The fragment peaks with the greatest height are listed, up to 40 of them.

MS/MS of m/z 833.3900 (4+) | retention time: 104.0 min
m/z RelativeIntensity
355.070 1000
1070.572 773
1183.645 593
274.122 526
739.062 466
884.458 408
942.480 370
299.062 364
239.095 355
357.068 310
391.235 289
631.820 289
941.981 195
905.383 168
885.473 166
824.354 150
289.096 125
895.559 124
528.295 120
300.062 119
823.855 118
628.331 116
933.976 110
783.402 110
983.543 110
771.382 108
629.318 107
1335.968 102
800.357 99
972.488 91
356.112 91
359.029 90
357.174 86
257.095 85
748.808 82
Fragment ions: 391.235 -> y3 +PFK, 528.295 -> y4 +H, 771.382 -> y6 +QD, 884.458 -> y7 +I, 983.543 -> y8 +V, 1070.572 -> y9 +S, 1183.645 -> y10 +I, 941.981 -> y16++, 628.331 -> y16+++, 274.122 -> b2 +IC(+57.02), 905.383 -> b7, 289.096 -> int(C(+57.02)Q), 942.480 -> y16++ M+1
Peptide matches:
* IC(+57.02)QDMKEPEDNSPNTC(+57.02)QVISVIQDHPFK selected as M+1 (fairly confident, 85%)
* other (doubtful, 15%)
Bonds covered: 10 of 27; Source protein: Hemogen (HEMGN, Q9BXL5); Protein positions: 190-217; Taxon: Homo sapiens; Observed mass: 3329.531 Da (M+1 peak)

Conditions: Origin (species): Homo sapiens. The sample: material: erythroid cells differentiated from umbilical cord blood; fraction: SCX fraction 4; method: label-free, Q Exactive. The digest was prepared with trypsin. Precursor fragmentation: HCD.